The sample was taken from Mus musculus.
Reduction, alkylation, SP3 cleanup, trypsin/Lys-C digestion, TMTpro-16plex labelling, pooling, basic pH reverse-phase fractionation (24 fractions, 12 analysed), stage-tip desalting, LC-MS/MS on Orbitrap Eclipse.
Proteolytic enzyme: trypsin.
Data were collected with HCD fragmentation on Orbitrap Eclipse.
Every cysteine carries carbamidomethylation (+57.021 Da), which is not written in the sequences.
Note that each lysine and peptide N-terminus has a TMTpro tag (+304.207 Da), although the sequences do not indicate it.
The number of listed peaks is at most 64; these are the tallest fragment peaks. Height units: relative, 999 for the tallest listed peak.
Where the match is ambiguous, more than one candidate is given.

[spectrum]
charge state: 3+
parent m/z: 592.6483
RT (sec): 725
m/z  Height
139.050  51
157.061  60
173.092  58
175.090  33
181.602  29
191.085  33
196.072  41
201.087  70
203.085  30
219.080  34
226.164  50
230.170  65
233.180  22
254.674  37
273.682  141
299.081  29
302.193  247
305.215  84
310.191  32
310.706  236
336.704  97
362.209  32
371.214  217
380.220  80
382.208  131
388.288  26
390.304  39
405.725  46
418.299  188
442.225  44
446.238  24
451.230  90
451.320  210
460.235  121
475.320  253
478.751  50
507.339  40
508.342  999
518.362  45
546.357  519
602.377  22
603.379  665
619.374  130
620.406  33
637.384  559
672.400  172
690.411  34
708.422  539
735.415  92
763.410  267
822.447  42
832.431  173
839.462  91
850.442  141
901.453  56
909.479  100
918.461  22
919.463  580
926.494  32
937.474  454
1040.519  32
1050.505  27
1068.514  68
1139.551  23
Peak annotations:
y1 +K: 451.32
y1 2+: 226.16
y2 +G: 508.34
y2 2+: 254.67
y3 +E: 637.38
y4 +A: 708.42
y5 +M: 839.46
y6 +S: 926.49
b1 +L: 418.30
b2 +G: 475.32
b3 +A: 546.36
b4 +G: 603.38
b5 +C: 763.41
b6 +S: 850.44
b7 +S: 937.47
b8 +M: 1068.51
b9 +A: 1139.55
y3-H2O: 619.37
y3-H2O 2+: 310.19
y4-H2O: 690.41
b6-H2O: 832.43
b7-H2O: 919.46
b8-H2O: 1050.51
a1: 390.30
a3: 518.36
a5: 735.42
a6: 822.45
a7: 909.48
a8: 1040.52
int(AE-CO): 173.09
int(MA-CO): 175.09
int(SM-CO): 191.09
int(AE): 201.09
int(MA): 203.09
int(SM): 219.08
whole tag: 305.22
Assignment: LGAGCSSMAEGK
Estimated probability: 99%
Mass error: +1.6 ppm; Cleavages seen: 11 of 11; Protein: Elongator complex protein 4 (Elp4, Q9ER73); Residues: 406-417; Neutral mass: 1774.923 Da; Order not shown by the fragments: none